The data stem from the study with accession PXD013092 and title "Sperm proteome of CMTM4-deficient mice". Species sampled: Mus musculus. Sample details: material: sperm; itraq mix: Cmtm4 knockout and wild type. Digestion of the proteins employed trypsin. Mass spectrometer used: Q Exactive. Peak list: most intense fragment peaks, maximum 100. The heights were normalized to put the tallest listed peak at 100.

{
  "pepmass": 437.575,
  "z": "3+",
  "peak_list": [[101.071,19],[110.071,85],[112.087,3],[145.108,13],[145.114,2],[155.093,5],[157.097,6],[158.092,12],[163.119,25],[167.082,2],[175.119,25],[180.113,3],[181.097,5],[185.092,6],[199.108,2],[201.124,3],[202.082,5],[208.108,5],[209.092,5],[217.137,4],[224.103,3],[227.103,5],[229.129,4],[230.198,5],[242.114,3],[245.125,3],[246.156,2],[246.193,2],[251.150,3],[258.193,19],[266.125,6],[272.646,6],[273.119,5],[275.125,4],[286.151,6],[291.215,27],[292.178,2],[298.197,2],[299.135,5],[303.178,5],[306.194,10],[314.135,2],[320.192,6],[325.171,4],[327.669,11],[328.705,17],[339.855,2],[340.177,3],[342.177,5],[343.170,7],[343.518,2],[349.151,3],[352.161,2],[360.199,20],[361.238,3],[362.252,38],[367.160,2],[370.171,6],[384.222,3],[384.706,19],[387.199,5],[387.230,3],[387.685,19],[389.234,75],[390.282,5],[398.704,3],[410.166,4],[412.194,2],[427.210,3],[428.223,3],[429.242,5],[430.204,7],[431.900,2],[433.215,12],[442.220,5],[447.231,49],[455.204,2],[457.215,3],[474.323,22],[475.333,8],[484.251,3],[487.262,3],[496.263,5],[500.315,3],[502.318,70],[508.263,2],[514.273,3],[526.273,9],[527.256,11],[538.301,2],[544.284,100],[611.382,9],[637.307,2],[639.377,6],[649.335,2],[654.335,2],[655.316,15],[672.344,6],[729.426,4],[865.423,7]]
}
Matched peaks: 175.12 = y1 +R; 246.16 = y2 +A; 303.18 = y3 +G; 360.20 = y4 +G; 447.23 = y5 +S; 544.28 = y6 +P; 272.65 = y6^2; 672.34 = y7 +Q; 258.19 = b1 +[iTRAQ4plex]-I; 389.23 = b2 +M; 502.32 = b3 +I; 639.38 = b4 +H; 320.19 = b4^2; 384.22 = b5^2 +Q; 158.09 = y1-NH3; 229.13 = y2-NH3; 286.15 = y3-NH3; 343.17 = y4-NH3; 430.20 = y5-NH3; 526.27 = y6-H2O; 527.26 = y6-NH3; 654.34 = y7-H2O; 655.32 = y7-NH3; 327.67 = y7-H2O^2; 496.26 = b8-NH3^2; 230.20 = a1; 361.24 = a2; 474.32 = a3; 611.38 = a4; 431.90 = precursor-NH3^3; 157.10 = int. PS-CO; 167.08 = int. PS-H2O; 185.09 = int. PS; 202.08 = int. SGG; 224.10 = int. PSG-H2O; 242.11 = int. PSG; 251.15 = int. IH; 266.13 = int. HQ; 273.12 = int. SGGA; 299.14 = int. PSGG; 370.17 = int. QPSG; 101.07 = imm(Q); 110.07 = imm(H); 112.09 = imm(R-NH3); 145.11 = whole tag
Peptide: [iTRAQ4plex]-IMIHQPSGGAR
Probability: 0.99
Also possible: none in contention
Modifications: an iTRAQ 4-plex tag on the N-terminus; Molecular formula: C53[13C]3H95N18[15N]O15S; Theoretical neutral mass: 1309.7047 Da; Source protein: ATP-dependent Clp protease proteolytic subunit, mitochondrial (Clpp, O88696); Taxon: Mus musculus; Order not shown by the fragments: none